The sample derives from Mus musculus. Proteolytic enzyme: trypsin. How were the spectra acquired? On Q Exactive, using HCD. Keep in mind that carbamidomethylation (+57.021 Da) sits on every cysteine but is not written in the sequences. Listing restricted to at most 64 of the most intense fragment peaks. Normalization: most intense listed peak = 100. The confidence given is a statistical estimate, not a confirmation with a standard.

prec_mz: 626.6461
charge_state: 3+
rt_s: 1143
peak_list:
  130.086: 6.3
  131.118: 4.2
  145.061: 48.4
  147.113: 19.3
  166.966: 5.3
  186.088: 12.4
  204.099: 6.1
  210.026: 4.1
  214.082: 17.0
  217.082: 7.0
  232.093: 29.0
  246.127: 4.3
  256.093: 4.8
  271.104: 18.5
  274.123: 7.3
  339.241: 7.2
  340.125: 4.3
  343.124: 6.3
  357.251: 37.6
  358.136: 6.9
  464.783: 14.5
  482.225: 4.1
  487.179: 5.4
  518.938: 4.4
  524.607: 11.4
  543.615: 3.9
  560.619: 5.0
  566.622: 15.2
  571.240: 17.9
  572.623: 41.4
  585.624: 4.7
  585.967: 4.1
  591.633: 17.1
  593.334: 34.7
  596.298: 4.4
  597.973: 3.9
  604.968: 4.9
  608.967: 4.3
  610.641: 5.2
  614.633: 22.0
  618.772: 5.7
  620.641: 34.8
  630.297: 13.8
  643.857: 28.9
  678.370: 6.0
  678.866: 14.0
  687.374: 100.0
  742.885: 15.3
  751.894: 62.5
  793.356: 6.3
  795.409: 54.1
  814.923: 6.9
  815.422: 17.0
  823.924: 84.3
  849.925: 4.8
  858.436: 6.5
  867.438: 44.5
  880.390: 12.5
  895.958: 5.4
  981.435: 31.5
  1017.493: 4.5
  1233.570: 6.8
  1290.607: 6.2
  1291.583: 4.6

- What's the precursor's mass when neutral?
  Neutral mass = 3 × (m/z − 1.00728) = 1876.916 Da.

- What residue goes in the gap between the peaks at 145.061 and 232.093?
  Delta = 87.032; match: serine (S) (residue mass 87.032).

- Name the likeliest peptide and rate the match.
  1. SGSGSESTGAEERSAKPIK (0.99)

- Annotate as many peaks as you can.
  147.113 (y_1), 357.251 (y_3), 464.783 (y_8^2), 593.334 (y_11^2), 643.857 (y_12^2), 687.374 (y_13^2), 751.894 (y_14^2), 795.409 (y_15^2), 823.924 (y_16^2), 867.438 (y_17^2), 145.061 (b_2), 232.093 (b_3), 130.086 (y_1-17), 339.241 (y_3-18), 678.370 (y_13-18^2), 678.866 (y_13-17^2), 742.885 (y_14-18^2), 814.923 (y_16-18^2), 858.436 (y_17-18^2), 214.082 (b_3-18), 271.104 (b_4-18), 358.136 (b_5-18), 487.179 (b_6-18), 204.099 (a_3), 620.641 (p-18^3), 217.082 (internal-SE)

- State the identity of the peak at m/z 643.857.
  Ion y_12^2 is the peak at m/z 643.857: the last 12 residues (TGAEERSAKPIK), charge 2+.